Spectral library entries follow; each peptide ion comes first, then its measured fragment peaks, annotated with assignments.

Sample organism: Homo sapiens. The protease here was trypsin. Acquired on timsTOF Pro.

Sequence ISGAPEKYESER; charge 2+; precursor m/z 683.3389
[1037.487, 999] y8;
[626.794, 901] y11 2+;
[890.430, 690];
[519.252, 608] y8 2+;
[811.394, 356] y6;
[583.278, 265] y10 2+;
[1165.550, 258] y10;
[940.432, 257] y7;
[554.771, 191] y9 2+;
[258.145, 168] b3;
[650.826, 131];
[902.437, 128];
[360.120, 122];
[833.414, 118];
[674.830, 111] prec-NH3 2+;
[1108.533, 103] y9;
[495.760, 101];
[989.499, 101];
[378.130, 100];
[520.234, 93] y4;
[584.262, 87];
[495.252, 78];
[355.195, 78] internal-PEK;
[391.190, 75] y3;
[518.264, 73] internal-PEKY;
[685.303, 71];
[718.378, 68];
[938.382, 67];
[647.300, 66] internal-PEKYE;
[609.285, 65];
[1004.457, 61];
[618.794, 59];
[873.392, 55];
[1253.581, 53] y11 M+1;
[406.206, 52] y6 2+;
[730.376, 52];
[240.137, 51] b3-H2O;
[1039.483, 51];
[520.762, 50];
[651.316, 50];
[329.182, 49] b4;
[518.303, 49];
[620.800, 49];
[674.334, 47] prec-H2O 2+;
[465.204, 46];
[630.772, 45];
[641.843, 43];
[401.177, 43];
[1252.586, 43] y11;
[891.408, 42];
[668.822, 41];
[314.173, 41];
[669.290, 39];
[323.140, 39];
[520.275, 39];
[587.015, 38];
[618.824, 38];
[815.381, 38];
[301.195, 37];
[555.290, 37];
[627.787, 37];
[601.287, 36];
[663.839, 36];
[633.298, 35]
Confidence: 0.99

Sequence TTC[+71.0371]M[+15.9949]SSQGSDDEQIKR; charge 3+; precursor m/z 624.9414
[835.860, 999] y14 2+;
[602.326, 991];
[675.320, 872] y12 2+;
[592.980, 632];
[558.244, 500] y14 3+ M+2;
[748.839, 482] y13 2+;
[594.241, 466];
[640.830, 458];
[496.264, 438];
[637.292, 423];
[1048.507, 404] y9 M+1;
[436.218, 364];
[557.913, 327] y14 3+ M+1;
[1047.512, 323] y9;
[604.266, 304];
[871.430, 299];
[591.931, 278];
[631.801, 278] y11 2+;
[394.724, 275] y6 2+;
[544.357, 275] y4;
[557.575, 275] y14 3+;
[804.365, 273] y14-CH4SO 2+ M+1;
[619.607, 262];
[579.774, 258] y10-NH3 2+;
[666.807, 255] y12-NH3 2+;
[419.160, 252];
[436.726, 239];
[592.644, 227];
[775.842, 216];
[803.866, 212] y14-CH4SO 2+;
[886.375, 212] y15 2+;
[958.461, 203];
[636.796, 195];
[502.240, 194];
[903.452, 194] y7;
[618.942, 193] prec-H2O 3+;
[578.298, 179];
[604.932, 179];
[552.233, 175];
[818.464, 170];
[586.642, 169];
[990.485, 166] y8;
[789.434, 164];
[673.405, 163] y5;
[599.254, 161];
[536.581, 154];
[357.142, 153];
[416.298, 150] y3;
[613.266, 146];
[591.259, 143] y15 3+;
[493.239, 138];
[303.216, 131] y2;
[434.717, 131];
[495.751, 130] y8 2+;
[409.124, 127] internal-C[+71.0371]M[+15.9949]S;
[716.833, 127];
[582.931, 123];
[551.570, 122];
[524.189, 119] b4;
[458.724, 117];
[680.230, 115] b6-H2O;
[707.852, 115];
[788.434, 114] y6;
[666.315, 114] y12-H2O 2+
Confidence: 0.99

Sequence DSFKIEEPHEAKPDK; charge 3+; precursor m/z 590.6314
[461.248, 999] y8 2+;
[849.398, 818] b7;
[584.627, 770] prec-H2O 3+;
[647.331, 581] y11 2+ M+1;
[710.876, 531] y12 2+;
[687.370, 504] y6;
[646.831, 490] y11 2+;
[558.325, 468] y5;
[359.193, 398] y3;
[552.956, 384];
[921.473, 362] y8;
[824.425, 307] y7;
[821.393, 283];
[720.359, 278] b6;
[523.610, 265] y13 3+ M+1;
[541.935, 239];
[669.358, 233] y6-H2O;
[812.886, 225] b14 2+ M+1;
[412.718, 223] y7 2+;
[702.343, 223] b6-H2O;
[452.243, 216] y8-H2O 2+;
[552.288, 209] y14 3+;
[1179.568, 205] y10;
[523.278, 176] y13 3+;
[528.266, 173];
[525.763, 172] y9 2+;
[542.260, 169] b9 2+;
[487.290, 162] y4;
[784.905, 160];
[517.945, 159];
[469.280, 158] y4-H2O;
[642.812, 154] b11 2+ M+1;
[706.347, 152] b12 2+;
[784.414, 150] y13 2+;
[332.127, 149] b3-H2O;
[548.930, 147];
[474.584, 147];
[466.241, 142] internal-HEAK;
[776.380, 141];
[542.770, 140];
[262.138, 139] y2;
[476.288, 137] internal-SFKI;
[573.304, 130] b5-H2O;
[435.196, 129];
[482.265, 128];
[806.370, 122];
[734.377, 122];
[338.147, 117] internal-HEA;
[812.391, 115] b14 2+;
[642.305, 114] b11 2+;
[607.790, 113];
[1050.530, 113] y9;
[592.784, 109];
[597.319, 109];
[633.254, 108];
[440.215, 106];
[558.792, 102];
[946.460, 101] b8;
[564.301, 99];
[691.330, 98];
[323.173, 96];
[698.339, 96];
[691.345, 94];
[462.651, 92]
Confidence: 0.99

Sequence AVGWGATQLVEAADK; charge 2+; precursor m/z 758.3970
[1102.574, 999] y11;
[974.514, 444] y9;
[745.414, 390] y7;
[533.256, 366] y5;
[874.463, 290];
[386.222, 254] a4;
[632.326, 250] y6;
[710.359, 243];
[892.429, 230];
[873.468, 229] y8;
[626.282, 208];
[893.474, 199];
[749.898, 192] prec-H2O 2+ M+1;
[1230.633, 178];
[673.341, 161] y13 2+;
[644.313, 160];
[333.178, 148] y3;
[372.171, 143];
[1101.593, 137];
[780.391, 136];
[751.385, 136];
[1046.554, 131] y10 M+1;
[260.144, 131];
[1345.664, 130] y13;
[1045.550, 130] y10;
[404.215, 125] y4;
[749.394, 124] prec-H2O 2+;
[542.270, 115] b6;
[473.220, 106];
[503.294, 102];
[723.378, 94];
[973.459, 92];
[1084.564, 91] y11-H2O;
[544.254, 82];
[334.186, 81];
[841.443, 80];
[856.441, 79] y8-NH3;
[527.246, 77];
[828.422, 77];
[414.214, 74] b4;
[1346.684, 73];
[664.836, 71] y13-NH3 2+;
[531.228, 71];
[987.543, 70];
[542.786, 68] y11-H2O 2+;
[616.380, 68];
[727.873, 68];
[514.280, 67] y10-H2O 2+;
[884.446, 67];
[513.202, 67];
[497.257, 67];
[644.830, 64] y12 2+;
[949.472, 62];
[636.322, 60] y12-NH3 2+;
[570.322, 59];
[1085.552, 58] y11-NH3;
[599.306, 57];
[568.312, 56];
[991.512, 55];
[1101.515, 54];
[1055.511, 54];
[1050.518, 53];
[344.175, 53];
[940.474, 53]
Confidence: 0.99